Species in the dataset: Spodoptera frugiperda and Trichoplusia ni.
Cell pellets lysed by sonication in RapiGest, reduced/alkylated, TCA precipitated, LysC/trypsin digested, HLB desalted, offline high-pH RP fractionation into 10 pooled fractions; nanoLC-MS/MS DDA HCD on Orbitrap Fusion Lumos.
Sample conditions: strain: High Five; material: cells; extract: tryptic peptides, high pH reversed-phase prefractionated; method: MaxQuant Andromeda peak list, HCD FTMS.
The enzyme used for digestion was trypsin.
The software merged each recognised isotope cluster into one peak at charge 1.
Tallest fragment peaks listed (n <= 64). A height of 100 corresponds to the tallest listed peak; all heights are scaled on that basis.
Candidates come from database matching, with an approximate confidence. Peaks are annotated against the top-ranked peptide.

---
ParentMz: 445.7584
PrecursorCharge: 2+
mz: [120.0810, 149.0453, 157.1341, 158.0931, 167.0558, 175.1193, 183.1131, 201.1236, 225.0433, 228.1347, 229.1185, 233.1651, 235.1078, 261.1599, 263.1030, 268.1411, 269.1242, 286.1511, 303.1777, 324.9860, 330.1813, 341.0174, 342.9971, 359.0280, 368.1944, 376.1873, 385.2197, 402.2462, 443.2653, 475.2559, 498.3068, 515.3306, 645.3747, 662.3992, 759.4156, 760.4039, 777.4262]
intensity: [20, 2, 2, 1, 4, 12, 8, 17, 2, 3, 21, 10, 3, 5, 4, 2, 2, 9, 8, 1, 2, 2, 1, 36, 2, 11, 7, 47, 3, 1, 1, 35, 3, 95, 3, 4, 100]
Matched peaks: 175.1193 y1, 303.1777 y2, 402.2462 y3, 515.3306 y4, 662.3992 y5, 777.4262 y6, 229.1185 b2, 376.1873 b3, 158.0931 y1-NH3, 286.1511 y2-NH3, 385.2197 y3-NH3, 498.3068 y4-NH3, 645.3747 y5-NH3, 759.4156 y6-H2O, 760.4039 y6-NH3, 201.1236 a2, 228.1347 VQ internal, 233.1651 FI-CO internal, 235.1078 DF-CO internal, 261.1599 FI internal, 263.1030 DF internal, 475.2559 DFIV internal, 120.0810 imm(F)
First choice: IDFIVQR 0.99
Mass error: +0.1 ppm
Share of listed intensity explained: 86%
Backbone bonds with an ion: 6 of 6
Observed mass: 889.502 Da
Order not fixed by the main ion series: none